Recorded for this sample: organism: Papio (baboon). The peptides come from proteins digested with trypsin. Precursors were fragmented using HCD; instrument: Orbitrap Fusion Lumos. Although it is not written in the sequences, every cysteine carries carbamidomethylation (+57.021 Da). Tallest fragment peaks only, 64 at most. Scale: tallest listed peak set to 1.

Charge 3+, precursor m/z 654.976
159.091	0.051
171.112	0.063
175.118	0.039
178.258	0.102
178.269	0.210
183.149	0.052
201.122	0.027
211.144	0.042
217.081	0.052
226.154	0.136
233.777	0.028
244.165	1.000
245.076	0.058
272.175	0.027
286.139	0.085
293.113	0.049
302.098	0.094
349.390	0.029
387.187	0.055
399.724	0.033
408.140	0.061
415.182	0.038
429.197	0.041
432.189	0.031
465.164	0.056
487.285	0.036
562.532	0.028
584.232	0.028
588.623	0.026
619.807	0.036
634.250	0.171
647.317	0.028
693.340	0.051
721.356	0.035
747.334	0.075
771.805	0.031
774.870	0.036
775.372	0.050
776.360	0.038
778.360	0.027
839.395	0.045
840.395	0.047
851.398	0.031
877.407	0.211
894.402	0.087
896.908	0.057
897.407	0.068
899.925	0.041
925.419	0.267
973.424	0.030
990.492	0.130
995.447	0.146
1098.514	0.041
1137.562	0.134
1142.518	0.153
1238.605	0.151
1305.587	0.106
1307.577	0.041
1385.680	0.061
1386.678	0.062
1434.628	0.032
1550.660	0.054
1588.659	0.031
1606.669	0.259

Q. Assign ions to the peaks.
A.
244.165: y2 +PK
487.285: y4 +KD
647.317: y5 +C
776.360: y6 +E
877.407: y7 +T
990.492: y8 +I
1137.562: y9 +F
1238.605: y10 +T
619.807: y10++
1385.680: y11 +F
693.340: y11++
774.870: y12++ +Y
839.395: y13++ +E
896.908: y14++ +D
925.419: y15++ +G
171.112: b2 +IG
286.139: b3 +D
415.182: b4 +E
973.424: b8
226.154: y2-H2O
387.187: a4
217.081: internal DE-CO
245.076: internal DE
293.113: internal EY
302.098: internal GDE
408.140: internal DEY
465.164: internal GDEY
775.372: y12++ M+1
897.407: y14++ M+1
1386.678: y11 M+1

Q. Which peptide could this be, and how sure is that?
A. IGDEYFTFITECKDPK
Est. probability: 99%
Not ruled out: n/a

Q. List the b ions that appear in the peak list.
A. b2, b3, b4 and b8.

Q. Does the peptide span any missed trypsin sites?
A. Missed sites: 1, after K13.

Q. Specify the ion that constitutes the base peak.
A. The ion at m/z 244.165 is y2, corresponding to the last 2 residues (PK), charge 1+.

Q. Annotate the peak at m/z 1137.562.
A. The identity of the m/z 1137.562 peak is y9: the last 9 residues (FITECKDPK), charge 1+.